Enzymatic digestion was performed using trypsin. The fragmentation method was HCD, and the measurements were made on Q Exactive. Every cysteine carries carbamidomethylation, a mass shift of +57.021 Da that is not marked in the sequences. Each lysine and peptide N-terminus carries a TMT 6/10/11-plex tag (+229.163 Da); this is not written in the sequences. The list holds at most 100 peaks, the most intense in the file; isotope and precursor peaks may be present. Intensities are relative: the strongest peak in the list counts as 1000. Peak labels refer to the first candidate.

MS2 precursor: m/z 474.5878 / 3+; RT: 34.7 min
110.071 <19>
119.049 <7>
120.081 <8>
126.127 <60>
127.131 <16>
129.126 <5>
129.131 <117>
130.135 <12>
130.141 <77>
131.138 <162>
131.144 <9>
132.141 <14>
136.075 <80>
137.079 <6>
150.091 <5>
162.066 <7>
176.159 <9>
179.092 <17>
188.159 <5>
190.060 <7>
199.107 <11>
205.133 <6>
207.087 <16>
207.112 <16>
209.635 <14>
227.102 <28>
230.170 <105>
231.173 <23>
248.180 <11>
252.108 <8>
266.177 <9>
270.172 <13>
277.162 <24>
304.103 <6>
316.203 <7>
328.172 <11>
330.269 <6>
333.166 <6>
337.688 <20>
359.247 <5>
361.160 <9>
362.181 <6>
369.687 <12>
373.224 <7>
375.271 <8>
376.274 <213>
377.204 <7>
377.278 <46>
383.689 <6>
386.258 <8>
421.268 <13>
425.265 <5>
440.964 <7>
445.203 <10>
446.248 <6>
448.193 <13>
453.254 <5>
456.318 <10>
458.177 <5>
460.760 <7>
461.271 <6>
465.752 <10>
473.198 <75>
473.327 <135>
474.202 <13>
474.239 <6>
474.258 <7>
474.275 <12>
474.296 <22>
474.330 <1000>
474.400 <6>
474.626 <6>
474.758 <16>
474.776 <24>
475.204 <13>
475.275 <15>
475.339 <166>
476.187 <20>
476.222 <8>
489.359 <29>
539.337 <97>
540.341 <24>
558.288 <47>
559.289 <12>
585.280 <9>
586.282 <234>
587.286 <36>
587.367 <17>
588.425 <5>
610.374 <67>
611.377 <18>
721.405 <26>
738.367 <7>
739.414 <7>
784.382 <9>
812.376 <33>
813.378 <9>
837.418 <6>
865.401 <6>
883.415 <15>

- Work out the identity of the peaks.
  126.127: reporter ion; 127.131: reporter ion; 129.126: reporter ion; 129.131: reporter ion; 130.135: reporter ion; 130.141: reporter ion; 131.138: reporter ion; 131.144: reporter ion; 132.141: reporter ion 13C; 136.075: immonium Y; 137.079: immonium Y 13C; 199.107: PE-CO internal; 227.102: PE internal; 230.170: whole tag; 231.173: whole tag 13C; 270.172: y2^2; 359.247: y1-NH3; 376.274: y1; 377.278: y1 13C; 445.203: a1; 539.337: y2; 540.341: y2 13C; 558.288: a2; 559.289: a2 13C; 586.282: b2; 587.286: b2 13C; 610.374: y3; 611.377: y3 13C; 721.405: y4-H2O; 739.414: y4; 784.382: a4; 812.376: b4; 813.378: b4 13C; 865.401: b5-H2O; 883.415: b5

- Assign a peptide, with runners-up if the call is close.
  Y[Phospho]LPEAYK
P(correct): 0.95
Alternatives: none in contention

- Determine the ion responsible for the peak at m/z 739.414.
  m/z 739.414: y4, the last 4 residues (EAYK), charge 1+.

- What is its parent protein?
  Aldehyde-alcohol dehydrogenase (adhE, P33744), residues 683 to 689.

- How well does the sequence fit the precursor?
  The calculated m/z is 474.5876, so the error is +0.5 ppm.